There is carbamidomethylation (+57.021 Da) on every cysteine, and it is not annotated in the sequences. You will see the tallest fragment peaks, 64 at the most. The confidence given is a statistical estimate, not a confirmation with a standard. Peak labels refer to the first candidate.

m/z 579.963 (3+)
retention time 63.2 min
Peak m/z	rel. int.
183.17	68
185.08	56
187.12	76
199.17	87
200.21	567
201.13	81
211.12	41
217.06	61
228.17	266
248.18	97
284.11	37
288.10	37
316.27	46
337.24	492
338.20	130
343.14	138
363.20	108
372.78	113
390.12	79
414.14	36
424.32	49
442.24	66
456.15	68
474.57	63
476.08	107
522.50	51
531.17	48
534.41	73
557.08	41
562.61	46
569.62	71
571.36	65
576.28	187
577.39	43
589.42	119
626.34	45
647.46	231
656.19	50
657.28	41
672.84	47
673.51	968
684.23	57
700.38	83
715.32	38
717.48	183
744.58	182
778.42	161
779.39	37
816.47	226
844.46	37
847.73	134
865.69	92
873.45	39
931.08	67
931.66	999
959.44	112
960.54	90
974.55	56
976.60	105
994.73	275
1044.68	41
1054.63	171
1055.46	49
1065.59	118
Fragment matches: y4 576.28, y5 673.51, y5++ 337.24, y6 744.58, y6++ 372.78, y7 873.45, b5 534.41, b6 647.46, b7 778.42, b8 865.69, b9 994.73, b10 1065.59, b2-H2O 183.17, b9-H2O 976.60, y4 isotope 577.39, b7 isotope 779.39
Putative peptide: SLHPVLMSEAPWNTR, confident
Modified residues: none
Backbone bonds with an ion: 7 of 14
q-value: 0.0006
Source protein: Actin-like protein 6A (Actl6a, Q9Z2N8)
Protein positions: 116-130
Measured neutral mass: 1736.867 Da

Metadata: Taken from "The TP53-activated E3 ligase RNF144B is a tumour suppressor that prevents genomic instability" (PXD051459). Sample organism: Mus musculus. The study asks which proteins the TP53 target E3 ubiquitin ligase RNF144B controls during suppression of transformation. Oncogene-expressing (E1A and HRas G12V) mouse embryonic fibroblasts carrying a control shRNA against Renilla luciferase or an shRNA against Rnf144b were compared by label-free steady-state proteomics in three biological replicates each. Digestion of the proteins employed trypsin. Instrument and fragmentation method: Orbitrap Eclipse, HCD. Expect fragment mass errors of up to 0.5 m/z.